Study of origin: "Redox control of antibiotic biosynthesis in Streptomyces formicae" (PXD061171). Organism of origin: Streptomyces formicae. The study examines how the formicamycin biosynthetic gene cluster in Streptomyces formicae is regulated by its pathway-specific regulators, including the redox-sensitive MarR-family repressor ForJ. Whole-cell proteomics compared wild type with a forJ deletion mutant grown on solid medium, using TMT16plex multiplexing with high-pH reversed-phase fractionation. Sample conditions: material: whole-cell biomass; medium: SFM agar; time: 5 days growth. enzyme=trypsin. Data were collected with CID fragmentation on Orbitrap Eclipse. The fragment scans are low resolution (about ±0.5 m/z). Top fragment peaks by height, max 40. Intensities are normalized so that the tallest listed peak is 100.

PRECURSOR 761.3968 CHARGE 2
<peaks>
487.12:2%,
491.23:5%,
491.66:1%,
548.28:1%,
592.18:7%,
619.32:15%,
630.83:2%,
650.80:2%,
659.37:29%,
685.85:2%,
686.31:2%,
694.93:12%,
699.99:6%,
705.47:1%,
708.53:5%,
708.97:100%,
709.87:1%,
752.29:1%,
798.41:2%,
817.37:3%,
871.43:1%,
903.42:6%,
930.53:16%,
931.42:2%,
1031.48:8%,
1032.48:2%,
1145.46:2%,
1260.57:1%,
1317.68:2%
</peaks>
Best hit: (tmtpro)-WGAPTITNDGVS
Probability correct: 99%
Modifications: a TMTpro tag on the N-terminus | Calculated monoisotopic mass: 1520.7796 Da | Cleavages seen: 7 of 11 | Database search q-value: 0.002 | Precursor neutral mass: 1520.779 Da | Peptide ends: one end was not made by the enzyme
Explained peaks:
b_6: 930.53
b_3: 619.32
y_11: 1031.48
y_6: 592.18
y_9: 903.42
b_5: 817.37
b_8: 1145.46
b_10: 1317.68
y_11 13C: 1032.48
b_6 13C: 931.42
b_2: 548.28